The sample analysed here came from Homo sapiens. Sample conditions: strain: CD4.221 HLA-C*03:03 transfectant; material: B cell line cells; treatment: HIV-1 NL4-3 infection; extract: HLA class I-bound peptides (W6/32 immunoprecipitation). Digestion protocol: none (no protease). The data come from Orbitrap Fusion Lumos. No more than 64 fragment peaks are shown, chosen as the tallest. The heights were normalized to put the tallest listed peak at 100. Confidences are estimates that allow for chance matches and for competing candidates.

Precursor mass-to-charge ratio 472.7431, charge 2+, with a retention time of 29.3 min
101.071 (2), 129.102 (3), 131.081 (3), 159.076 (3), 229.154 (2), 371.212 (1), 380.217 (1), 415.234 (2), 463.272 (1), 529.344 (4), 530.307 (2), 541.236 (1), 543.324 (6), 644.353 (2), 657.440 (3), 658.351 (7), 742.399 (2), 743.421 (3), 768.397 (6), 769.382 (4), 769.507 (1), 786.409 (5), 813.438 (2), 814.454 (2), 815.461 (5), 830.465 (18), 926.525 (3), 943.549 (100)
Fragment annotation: y2 at 229.15; y5 at 543.32; y6 at 658.35; y7 at 786.41; b2 at 159.08; y7-H2O at 768.40; y7-NH3 at 769.38; a2 at 131.08; imm(Q) at 101.07
Best candidate: SAQDGTRPL (confident, 99%)
Modified residues: none
Formula: C38H65N13O15
Intensity explained: 19%
Bonds covered: 4 of 8